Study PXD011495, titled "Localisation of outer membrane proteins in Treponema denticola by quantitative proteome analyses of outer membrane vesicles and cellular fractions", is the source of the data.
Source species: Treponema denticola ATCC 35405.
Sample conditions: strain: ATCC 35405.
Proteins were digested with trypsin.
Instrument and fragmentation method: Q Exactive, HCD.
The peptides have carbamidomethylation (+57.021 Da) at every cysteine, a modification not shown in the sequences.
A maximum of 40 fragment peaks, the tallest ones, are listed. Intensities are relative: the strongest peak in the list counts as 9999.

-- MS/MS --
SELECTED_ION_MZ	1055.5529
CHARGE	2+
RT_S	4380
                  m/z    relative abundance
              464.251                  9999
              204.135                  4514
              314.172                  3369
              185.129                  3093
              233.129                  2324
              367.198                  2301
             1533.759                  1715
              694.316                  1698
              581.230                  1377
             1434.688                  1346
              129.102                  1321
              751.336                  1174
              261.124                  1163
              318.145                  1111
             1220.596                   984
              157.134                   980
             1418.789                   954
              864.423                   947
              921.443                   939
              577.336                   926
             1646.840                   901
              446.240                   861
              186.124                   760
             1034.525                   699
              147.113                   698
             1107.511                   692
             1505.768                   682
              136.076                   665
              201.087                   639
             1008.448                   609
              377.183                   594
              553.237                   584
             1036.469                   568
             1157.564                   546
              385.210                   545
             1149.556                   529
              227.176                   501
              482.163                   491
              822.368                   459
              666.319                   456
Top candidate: IAEIADGLGIHDDNVIPYGK - 0.90
Modifications: none; Theoretical neutral mass: 2109.0742 Da; Error: +8.1 ppm; Share of listed intensity explained: 75%; Bond coverage: 9 of 19; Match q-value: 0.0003; Taxon: Treponema denticola; Neutral mass: 2109.091 Da; Order not shown by the fragments: I1-A2, I4-I10, H11-N14
Annotated peaks: 464.25 -> y4; 204.14 -> y2; 314.17 -> b3; 185.13 -> b2; 233.13 -> internal PY-28; 367.20 -> y3; 1533.76 -> b15; 1434.69 -> b14; 129.10 -> y1-18; 261.12 -> internal PY; 318.15 -> internal PYG; 157.13 -> a2; 577.34 -> y5; 1646.84 -> b16; 446.24 -> y4-18; 186.12 -> y2-18; 147.11 -> y1; 1505.77 -> a15; 136.08 -> Y immonium; 201.09 -> internal AE; 1157.56 -> y10; 385.21 -> internal AEIA; 482.16 -> internal HDDN